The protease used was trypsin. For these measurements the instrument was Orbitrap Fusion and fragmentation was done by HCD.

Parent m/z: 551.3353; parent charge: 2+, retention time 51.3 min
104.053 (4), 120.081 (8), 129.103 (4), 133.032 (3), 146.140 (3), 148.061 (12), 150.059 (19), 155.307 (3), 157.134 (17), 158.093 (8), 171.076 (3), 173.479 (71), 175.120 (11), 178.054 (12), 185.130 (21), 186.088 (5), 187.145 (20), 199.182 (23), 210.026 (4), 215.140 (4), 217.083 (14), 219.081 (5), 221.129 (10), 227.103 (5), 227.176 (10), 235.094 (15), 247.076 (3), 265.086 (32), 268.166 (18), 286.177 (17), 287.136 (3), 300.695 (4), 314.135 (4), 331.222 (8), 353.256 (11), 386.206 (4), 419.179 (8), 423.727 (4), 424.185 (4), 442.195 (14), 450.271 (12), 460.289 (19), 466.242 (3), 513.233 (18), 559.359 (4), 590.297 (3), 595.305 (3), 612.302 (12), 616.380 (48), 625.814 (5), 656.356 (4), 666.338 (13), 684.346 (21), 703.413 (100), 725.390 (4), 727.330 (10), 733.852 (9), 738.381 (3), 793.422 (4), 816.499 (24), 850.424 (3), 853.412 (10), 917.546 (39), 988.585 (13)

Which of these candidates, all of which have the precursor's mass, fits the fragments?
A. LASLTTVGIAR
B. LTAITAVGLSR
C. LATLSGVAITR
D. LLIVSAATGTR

It is C, LATLSGVAITR. Matched b and y fragment ions: 5 for A, 6 for B, 10 for C and 3 for D.

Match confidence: 99%
Peak assignments:
157.134: a2
158.093: y1-NH3
175.120: y1
185.130: b2
187.145: int. TL-CO
215.140: int. TL
268.166: b3-H2O
286.177: b3
450.271: y9-H2O²⁺
460.289: y4
559.359: y5
616.380: y6
703.413: y7
816.499: y8
917.546: y9
988.585: y10